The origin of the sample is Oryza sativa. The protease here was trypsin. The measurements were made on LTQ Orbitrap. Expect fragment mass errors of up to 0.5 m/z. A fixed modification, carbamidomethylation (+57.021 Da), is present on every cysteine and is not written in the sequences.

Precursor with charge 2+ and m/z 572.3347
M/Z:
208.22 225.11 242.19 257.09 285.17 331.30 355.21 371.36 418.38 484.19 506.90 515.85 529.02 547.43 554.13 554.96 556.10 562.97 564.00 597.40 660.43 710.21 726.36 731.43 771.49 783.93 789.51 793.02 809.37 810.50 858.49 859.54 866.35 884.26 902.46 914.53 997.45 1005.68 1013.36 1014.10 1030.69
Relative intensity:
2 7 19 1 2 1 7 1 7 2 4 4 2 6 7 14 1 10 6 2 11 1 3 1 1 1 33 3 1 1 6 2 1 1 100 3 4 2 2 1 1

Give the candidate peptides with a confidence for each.
LQIELESALK [0.99]

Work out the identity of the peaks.
b2-NH3+ 225.11, b2+ 242.19, b3+ 355.21, y4+ 418.38, b4+ 484.19, y9-H2O++ 506.90, y9++ 515.85, y5+ 547.43, precursor-H2O++ 562.97, y6+ 660.43, b6+ 726.36, y7+ 789.51, y8+ 902.46, b9+ 997.45

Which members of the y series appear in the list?
y4, y5, y6, y7, y8 and y9.

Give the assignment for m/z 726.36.
The ion b6+ accounts for m/z 726.36: the first 6 residues (LQIELE), charge 1+.

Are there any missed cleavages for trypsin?
The peptide contains none.

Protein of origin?
Uncharacterized protein (OsJ_08332, B9F2X6), residues 1215 to 1224.